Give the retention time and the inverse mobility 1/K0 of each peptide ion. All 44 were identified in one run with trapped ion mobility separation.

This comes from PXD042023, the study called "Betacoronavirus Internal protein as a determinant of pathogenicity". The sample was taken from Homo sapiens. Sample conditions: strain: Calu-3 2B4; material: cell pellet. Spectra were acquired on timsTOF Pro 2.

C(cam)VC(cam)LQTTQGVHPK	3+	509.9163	16.8	0.836
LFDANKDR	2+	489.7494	11.2	0.835
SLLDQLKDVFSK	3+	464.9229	49.6	0.795
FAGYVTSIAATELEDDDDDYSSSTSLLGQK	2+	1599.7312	48.4	1.461
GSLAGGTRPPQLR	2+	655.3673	18.9	0.983
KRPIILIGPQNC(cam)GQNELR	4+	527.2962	27.1	0.884
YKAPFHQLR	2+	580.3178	15.2	0.903
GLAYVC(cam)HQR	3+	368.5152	12.3	0.729
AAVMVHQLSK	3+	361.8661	14.8	0.729
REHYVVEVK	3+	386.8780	11.3	0.767
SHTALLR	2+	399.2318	4.5	0.772
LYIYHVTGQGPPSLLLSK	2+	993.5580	41.7	1.193
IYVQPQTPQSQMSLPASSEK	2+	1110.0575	33.8	1.225
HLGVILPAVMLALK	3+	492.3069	49.7	0.846
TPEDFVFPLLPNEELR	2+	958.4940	52.1	1.158
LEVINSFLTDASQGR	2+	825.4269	44.2	1.104
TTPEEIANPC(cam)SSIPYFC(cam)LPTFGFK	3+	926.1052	53.8	1.102
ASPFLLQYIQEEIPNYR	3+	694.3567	52.6	0.893
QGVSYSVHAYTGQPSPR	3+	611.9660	22.7	0.885
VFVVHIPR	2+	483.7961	29.2	0.881
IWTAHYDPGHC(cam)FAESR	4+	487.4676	27.6	0.866
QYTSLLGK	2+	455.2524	24.2	0.830
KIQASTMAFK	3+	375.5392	17.8	0.727
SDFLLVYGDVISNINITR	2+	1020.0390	53.6	1.245
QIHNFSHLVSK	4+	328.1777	15.7	0.724
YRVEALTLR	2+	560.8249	26.3	0.918
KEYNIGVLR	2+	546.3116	22.2	0.870
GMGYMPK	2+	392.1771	17.7	0.758
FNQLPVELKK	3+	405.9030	26.9	0.710
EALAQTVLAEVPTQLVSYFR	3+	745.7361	56.0	0.974
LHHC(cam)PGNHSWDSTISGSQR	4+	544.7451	14.0	0.821
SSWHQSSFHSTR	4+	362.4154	9.9	0.724
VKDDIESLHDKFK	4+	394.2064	20.1	0.746
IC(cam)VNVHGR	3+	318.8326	12.2	0.688
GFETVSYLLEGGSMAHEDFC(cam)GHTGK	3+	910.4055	42.8	1.078
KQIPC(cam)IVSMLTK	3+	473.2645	37.5	0.726
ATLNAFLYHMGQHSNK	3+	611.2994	30.3	0.885
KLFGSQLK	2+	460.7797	16.3	0.797
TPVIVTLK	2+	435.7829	29.3	0.830
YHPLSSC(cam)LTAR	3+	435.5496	19.7	0.763
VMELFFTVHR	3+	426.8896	40.3	0.757
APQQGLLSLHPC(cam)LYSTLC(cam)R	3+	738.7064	41.7	0.929
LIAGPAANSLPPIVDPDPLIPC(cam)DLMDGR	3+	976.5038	54.2	1.050
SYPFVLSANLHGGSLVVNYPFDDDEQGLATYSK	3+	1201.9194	50.3	1.168